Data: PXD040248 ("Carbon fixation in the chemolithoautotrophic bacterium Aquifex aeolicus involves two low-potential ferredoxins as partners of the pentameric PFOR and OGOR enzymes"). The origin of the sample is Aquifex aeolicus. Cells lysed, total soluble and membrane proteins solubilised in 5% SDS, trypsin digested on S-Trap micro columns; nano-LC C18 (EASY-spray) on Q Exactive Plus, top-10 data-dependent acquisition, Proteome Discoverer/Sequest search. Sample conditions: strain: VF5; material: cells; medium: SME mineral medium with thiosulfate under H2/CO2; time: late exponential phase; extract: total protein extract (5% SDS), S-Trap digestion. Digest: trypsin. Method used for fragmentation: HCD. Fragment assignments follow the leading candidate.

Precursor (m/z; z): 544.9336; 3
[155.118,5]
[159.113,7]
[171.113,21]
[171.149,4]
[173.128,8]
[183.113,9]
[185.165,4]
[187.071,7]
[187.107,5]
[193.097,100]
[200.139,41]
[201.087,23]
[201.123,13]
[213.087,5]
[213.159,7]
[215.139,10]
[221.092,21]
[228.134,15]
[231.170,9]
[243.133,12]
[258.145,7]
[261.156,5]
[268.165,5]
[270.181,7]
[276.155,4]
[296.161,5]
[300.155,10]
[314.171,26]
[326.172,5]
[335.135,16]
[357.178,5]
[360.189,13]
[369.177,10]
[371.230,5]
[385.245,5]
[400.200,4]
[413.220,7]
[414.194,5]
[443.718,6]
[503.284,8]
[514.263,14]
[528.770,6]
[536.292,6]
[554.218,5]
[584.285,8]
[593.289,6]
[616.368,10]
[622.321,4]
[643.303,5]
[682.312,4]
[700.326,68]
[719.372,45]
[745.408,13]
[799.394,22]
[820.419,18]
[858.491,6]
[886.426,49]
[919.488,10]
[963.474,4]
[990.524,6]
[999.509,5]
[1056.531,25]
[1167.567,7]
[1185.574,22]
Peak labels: 159.113 is internal-SV-CO | 171.113 is internal-GL | 173.128 is internal-LS-CO | 183.113 is internal-LS-H2O | 187.071 is internal-EG | 187.107 is internal-SV | 193.097 is a2 | 200.139 is internal-NI-CO | 201.123 is internal-LS | 215.139 is internal-IE-CO | 221.092 is b2 | 228.134 is internal-NI | 243.133 is internal-IE | 258.145 is y2-H2O | 276.155 is y2 | 300.155 is internal-IEG | 335.135 is b3 | 357.178 is internal-NIE | 400.200 is y7²⁺ | 443.718 is y8²⁺ | 514.263 is y4 | 528.770 is y10²⁺ | 584.285 is y11-H2O²⁺ | 593.289 is y11²⁺ | 643.303 is y5 | 682.312 is y6-H2O | 700.326 is y6 | 799.394 is y7 | 886.426 is y8 | 999.509 is y9 | 1056.531 is y10 | 1167.567 is y11-H2O | 1185.574 is y11
Peptide: GYNIEGLSVGETHEK - 99%
Modified residues: none; Chemical formula: C70H109N19O26; Precursor error: -0.1 ppm; Bonds covered: 11 of 14; Protein: Acetolactate synthase small subunit (ilvH, O67703); Position in protein: 52-66; Organism: Aquifex aeolicus; Order not shown by the fragments: G1-Y2, T12-H13, E14-K15
Probably mixed in: ETIEIELNK, 2+, precursor 544.80. Ions: 261.156 is y2 | 503.284 is y4 | 616.368 is y5 | 745.408 is y6 | 858.491 is y7